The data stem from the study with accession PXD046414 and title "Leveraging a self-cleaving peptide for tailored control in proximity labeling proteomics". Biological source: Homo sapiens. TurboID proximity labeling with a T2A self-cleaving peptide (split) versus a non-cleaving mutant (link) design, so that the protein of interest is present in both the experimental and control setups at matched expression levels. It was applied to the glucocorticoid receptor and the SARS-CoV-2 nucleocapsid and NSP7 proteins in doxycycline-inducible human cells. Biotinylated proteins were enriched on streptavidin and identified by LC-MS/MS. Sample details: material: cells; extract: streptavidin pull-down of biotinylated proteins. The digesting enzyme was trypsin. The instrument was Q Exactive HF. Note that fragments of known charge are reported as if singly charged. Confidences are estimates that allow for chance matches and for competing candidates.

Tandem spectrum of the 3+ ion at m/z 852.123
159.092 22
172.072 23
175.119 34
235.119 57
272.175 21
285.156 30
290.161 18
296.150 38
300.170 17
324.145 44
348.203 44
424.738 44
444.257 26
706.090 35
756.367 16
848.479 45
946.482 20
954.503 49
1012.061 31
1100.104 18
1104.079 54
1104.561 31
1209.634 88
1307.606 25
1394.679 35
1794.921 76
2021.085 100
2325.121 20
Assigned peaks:
159.092  immonium W
172.072  int. GN
175.119  y1
235.119  int. PH
272.175  int. WL-CO
285.156  int. LGN
296.150  int. HW-CO
300.170  int. WL
324.145  int. HW
348.203  b3
424.738  y7++
444.257  y4
848.479  y7
946.482  y8-NH3
954.503  y17++
1104.079  y19++
1209.634  y10
1394.679  y12-NH3
1794.921  y16
2021.085  y18
First choice: LPHWLLGNLVSDFVDTFRPTAR - fairly high
Monoisotopic mass: 2553.3492 Da
Intensity explained: 82%
Bonds covered: 8 of 21
From protein: Mediator of RNA polymerase II transcription subunit 23 (MED23, Q9ULK4)
Position in protein: 196-217
Species: Homo sapiens
Measured neutral mass: 2553.347 Da
Residues whose order the peaks leave open: L1-H3, G7-D12, F13-D15, T16-R18, P19-A21